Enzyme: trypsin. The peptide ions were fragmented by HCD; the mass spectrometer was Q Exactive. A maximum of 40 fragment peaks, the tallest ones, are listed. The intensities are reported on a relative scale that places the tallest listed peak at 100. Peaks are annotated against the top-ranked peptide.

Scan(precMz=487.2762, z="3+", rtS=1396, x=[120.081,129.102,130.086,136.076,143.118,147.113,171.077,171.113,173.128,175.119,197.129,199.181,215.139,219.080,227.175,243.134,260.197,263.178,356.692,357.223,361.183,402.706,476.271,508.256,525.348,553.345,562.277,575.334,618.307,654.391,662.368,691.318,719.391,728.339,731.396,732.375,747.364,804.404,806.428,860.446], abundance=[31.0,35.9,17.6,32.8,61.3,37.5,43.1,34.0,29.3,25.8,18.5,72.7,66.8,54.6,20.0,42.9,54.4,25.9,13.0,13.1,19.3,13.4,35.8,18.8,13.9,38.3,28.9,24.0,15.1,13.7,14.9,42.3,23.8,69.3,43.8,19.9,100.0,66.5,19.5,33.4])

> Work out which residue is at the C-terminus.
Lysine, written K.

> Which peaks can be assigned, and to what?
m/z 147.113: y1
m/z 260.197: y2
m/z 476.271: y4
m/z 575.334: y5
m/z 662.368: y6
m/z 719.391: y7
m/z 806.428: y8
m/z 357.223: b3
m/z 553.345: b5
m/z 654.391: b6
m/z 129.102: y1-H2O
m/z 130.086: y1-NH3
m/z 173.128: a2
m/z 525.348: a5

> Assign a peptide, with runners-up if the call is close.
SLRPVTSGSVSELK 99%

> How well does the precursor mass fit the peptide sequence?
m/z (calc) = 487.2753; error = +1.8 ppm.